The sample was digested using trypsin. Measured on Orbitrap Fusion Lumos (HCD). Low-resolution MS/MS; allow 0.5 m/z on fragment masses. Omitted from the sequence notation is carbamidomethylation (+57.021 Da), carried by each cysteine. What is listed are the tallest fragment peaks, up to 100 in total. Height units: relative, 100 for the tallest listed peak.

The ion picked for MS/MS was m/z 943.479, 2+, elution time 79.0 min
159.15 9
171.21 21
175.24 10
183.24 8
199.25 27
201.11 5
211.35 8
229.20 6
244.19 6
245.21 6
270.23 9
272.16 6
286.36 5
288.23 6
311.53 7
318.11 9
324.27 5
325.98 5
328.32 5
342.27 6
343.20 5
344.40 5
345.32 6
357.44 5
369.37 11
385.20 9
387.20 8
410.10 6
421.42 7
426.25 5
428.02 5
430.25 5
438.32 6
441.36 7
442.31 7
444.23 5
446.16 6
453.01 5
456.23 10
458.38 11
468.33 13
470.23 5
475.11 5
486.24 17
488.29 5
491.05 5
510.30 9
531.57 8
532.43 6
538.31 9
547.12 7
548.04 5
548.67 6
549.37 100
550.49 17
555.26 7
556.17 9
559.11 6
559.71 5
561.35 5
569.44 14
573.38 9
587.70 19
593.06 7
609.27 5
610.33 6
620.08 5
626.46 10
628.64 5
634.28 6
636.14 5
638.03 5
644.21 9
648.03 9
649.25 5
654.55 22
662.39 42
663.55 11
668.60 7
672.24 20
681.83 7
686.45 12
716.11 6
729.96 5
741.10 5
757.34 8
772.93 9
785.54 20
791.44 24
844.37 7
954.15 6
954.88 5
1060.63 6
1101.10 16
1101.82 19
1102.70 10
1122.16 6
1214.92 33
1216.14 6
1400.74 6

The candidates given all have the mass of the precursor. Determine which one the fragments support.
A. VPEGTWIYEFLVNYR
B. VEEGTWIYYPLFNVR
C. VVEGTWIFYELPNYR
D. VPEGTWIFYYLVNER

Answer: C, VVEGTWIFYELPNYR. b and y ions matched in the spectrum: 4 for A, 4 for B, 15 for C and 4 for D.

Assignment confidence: 99%
Annotated peaks:
159.15 immonium W
171.21 a_2
175.24 y_1
199.25 b_2
328.32 b_3
357.44 a_4
385.20 b_4
458.38 a_5
468.33 b_5-H2O
486.24 b_5
549.37 y_4
550.49 y_4+i
654.55 b_6-H2O
662.39 y_5
663.55 y_5+i
672.24 b_6
785.54 b_7
791.44 y_6
1101.82 y_8
1102.70 y_8+i
1214.92 y_9
1400.74 y_10